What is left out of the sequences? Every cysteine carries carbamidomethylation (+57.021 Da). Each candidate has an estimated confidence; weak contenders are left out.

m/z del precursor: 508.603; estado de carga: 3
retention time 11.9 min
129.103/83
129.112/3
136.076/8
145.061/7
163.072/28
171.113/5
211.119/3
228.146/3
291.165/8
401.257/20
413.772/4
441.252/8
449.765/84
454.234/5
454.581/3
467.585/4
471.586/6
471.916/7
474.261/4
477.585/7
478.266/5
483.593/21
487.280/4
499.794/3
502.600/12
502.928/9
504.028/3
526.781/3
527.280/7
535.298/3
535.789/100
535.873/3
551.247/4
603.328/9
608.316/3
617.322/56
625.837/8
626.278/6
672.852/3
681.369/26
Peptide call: ARIKRTGDGN(+0.98)YKSG [90%]
Mods: deamidation on N10 | Chemical formula: C63H106N22O22 | Monoisotopic mass: 1522.7852 Da | Matched intensity: 66% | Bonds covered: 5 of 13 | Protein: Stearoyl-CoA desaturase (SCD, O00767) | Species: Homo sapiens | Observed mass: 1522.787 Da
Peak identities:
m/z 163.072: y(2)
m/z 291.165: y(3)
m/z 454.234: y(4)
m/z 626.278: y(6)
m/z 228.146: b(2)
m/z 449.765: b(8)^2
m/z 535.789: b(10)^2
m/z 617.322: b(11)^2
m/z 681.369: b(12)^2
m/z 145.061: y(2)-H2O
m/z 551.247: y(5)-H2O
m/z 211.119: b(2)-NH3
m/z 441.252: b(8)-NH3^2
m/z 526.781: b(10)-H2O^2
m/z 527.280: b(10)-NH3^2
m/z 608.316: b(11)-H2O^2
m/z 672.852: b(12)-NH3^2
m/z 502.600: precursor-H2O^3
m/z 502.928: precursor-NH3^3
m/z 129.112: imm(R)
m/z 136.076: imm(Y)

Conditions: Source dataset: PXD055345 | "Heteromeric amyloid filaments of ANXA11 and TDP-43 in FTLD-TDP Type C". Organism: Homo sapiens. The sample: material: prefrontal cortex, sarkosyl-insoluble filament extract; clinical group: FTLD-TDP type C; extract: sarkosyl-insoluble, chymotrypsin digest; fraction: 5. The proteins had been digested by chymotrypsin. Note that the data were acquired on Q Exactive Plus with HCD fragmentation.